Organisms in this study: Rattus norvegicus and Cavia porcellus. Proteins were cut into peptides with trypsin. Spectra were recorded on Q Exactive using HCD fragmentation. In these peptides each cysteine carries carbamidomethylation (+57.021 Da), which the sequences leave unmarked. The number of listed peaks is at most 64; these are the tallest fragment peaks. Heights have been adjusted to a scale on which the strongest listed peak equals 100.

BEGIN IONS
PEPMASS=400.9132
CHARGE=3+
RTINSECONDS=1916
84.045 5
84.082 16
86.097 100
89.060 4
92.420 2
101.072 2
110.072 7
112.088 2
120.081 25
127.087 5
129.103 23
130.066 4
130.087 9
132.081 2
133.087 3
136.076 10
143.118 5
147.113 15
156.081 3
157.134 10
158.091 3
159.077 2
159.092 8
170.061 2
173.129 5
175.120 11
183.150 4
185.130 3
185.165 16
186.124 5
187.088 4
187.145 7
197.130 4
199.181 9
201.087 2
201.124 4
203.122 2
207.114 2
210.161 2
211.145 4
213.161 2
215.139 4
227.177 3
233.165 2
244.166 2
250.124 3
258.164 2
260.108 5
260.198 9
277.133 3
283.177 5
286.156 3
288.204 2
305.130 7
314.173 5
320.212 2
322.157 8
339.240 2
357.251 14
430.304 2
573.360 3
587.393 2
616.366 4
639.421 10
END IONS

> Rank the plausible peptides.
- LVWYPGKPLK - 0.99

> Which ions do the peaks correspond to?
[(147.113, "y1"), (260.198, "y2"), (357.251, "y3"), (639.421, "y6"), (320.212, "y6++"), (213.161, "b2"), (129.103, "y1-H2O"), (130.087, "y1-NH3"), (339.240, "y3-H2O"), (185.165, "a2"), (183.150, "PL-CO internal"), (186.124, "GK internal"), (211.145, "PL internal"), (283.177, "PGK internal"), (286.156, "VW internal"), (84.082, "imm. K-NH3"), (86.097, "imm. L/I"), (136.076, "imm. Y"), (159.092, "imm. W")]

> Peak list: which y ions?
y1, y2, y3 and y6.